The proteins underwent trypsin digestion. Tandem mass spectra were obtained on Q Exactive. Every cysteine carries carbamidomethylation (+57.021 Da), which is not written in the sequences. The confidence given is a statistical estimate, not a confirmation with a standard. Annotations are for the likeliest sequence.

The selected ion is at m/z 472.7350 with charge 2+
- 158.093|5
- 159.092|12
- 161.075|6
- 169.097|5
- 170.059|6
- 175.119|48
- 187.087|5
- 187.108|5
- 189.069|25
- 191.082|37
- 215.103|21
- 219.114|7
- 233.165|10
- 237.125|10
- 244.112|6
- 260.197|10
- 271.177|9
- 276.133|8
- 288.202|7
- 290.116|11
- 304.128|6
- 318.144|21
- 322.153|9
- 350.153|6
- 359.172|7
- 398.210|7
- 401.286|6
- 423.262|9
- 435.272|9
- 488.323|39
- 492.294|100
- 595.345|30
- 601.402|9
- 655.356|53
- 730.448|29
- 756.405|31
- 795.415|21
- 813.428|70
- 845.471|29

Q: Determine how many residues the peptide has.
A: Residues: 8.

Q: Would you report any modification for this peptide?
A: None.

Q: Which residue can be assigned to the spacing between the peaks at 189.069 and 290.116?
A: It works out to 101.047, which fits threonine (T) (residue mass 101.048).

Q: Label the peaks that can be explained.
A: 158.093: y1-17, 161.075: a2, 175.119: y1, 189.069: b2, 271.177: y2-17, 288.202: y2, 290.116: b3, 398.210: y7-18^2, 435.272: y3, 492.294: y4, 655.356: y5, 756.405: y6, 795.415: y7-18, 813.428: y7

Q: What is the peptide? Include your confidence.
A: MGTYGFLR (prob. 0.99)

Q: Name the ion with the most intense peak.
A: The signal at m/z 492.294 is annotated y4: the last 4 residues (GFLR), charge 1+.

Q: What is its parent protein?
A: NADH:quinone oxidoreductase subunit M (nuoM, A0ABN7KLU5, Nitrospira defluvii), residues 254 to 261 (other genes whose proteins hold it: 1).

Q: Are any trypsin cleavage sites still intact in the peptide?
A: Count: 0.